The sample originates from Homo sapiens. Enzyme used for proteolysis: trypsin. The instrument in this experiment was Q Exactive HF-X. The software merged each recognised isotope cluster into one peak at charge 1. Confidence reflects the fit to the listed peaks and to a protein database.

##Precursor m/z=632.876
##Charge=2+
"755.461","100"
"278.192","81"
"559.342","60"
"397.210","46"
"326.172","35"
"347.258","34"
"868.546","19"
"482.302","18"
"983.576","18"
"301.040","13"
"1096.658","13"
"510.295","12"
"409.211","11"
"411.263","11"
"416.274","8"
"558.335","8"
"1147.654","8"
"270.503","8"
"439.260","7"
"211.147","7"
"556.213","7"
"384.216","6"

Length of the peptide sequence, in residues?
Peptide length = 12 residues.

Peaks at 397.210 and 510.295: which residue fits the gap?
A gap of 113.085 fits leucine or isoleucine (L/I), residue mass 113.084.

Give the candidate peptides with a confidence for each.
APLDIPVPDPVK(+4.03) (confident, 99%)

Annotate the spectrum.
347.258 → y3
559.342 → y5
755.461 → y7
868.546 → y8
983.576 → y9
1096.658 → y10
397.210 → b4
510.295 → b5
482.302 → a5
211.147 → internal-PL
326.172 → internal-PLD
409.211 → internal-PVPD
439.260 → internal-PLDI

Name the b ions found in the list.
b4 and b5.

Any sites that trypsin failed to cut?
The peptide contains none.